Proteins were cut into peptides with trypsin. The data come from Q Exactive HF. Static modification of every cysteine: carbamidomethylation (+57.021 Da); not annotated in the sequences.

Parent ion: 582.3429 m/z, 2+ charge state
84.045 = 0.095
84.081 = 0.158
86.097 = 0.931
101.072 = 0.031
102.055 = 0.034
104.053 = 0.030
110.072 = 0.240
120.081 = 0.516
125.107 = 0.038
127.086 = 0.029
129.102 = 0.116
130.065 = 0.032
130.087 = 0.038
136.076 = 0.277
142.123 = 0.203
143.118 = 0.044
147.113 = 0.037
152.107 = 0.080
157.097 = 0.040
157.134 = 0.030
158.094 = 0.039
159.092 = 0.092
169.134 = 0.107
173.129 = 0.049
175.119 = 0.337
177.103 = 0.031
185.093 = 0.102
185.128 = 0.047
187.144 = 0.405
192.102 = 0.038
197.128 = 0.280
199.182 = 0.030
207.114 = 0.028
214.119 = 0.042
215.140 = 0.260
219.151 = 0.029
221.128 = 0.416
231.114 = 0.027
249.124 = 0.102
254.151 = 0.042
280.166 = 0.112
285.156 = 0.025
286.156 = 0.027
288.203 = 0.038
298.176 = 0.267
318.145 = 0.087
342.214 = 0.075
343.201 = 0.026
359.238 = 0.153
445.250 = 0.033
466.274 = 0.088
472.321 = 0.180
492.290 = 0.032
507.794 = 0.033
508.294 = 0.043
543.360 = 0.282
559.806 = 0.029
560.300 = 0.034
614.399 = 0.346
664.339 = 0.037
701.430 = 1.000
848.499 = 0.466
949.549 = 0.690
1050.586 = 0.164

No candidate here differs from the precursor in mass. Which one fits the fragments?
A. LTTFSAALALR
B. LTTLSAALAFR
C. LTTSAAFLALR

It is A, LTTFSAALALR.

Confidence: very strong, 99%
Peaks accounted for:
175.119	y1 +R
288.203	y2 +L
359.238	y3 +A
472.321	y4 +L
543.360	y5 +A
614.399	y6 +A
701.430	y7 +S
848.499	y8 +F
949.549	y9 +T
1050.586	y10 +T
215.140	b2 +LT
158.094	y1-NH3
342.214	y3-NH3
466.274	y9-H2O^2
197.128	b2-H2O
298.176	b3-H2O
445.250	b4-H2O
187.144	a2
157.134	internal AL-CO
185.128	internal AL
221.128	internal TF-CO
231.114	internal TF-H2O
249.124	internal TF
86.097	L/I immonium
120.081	F immonium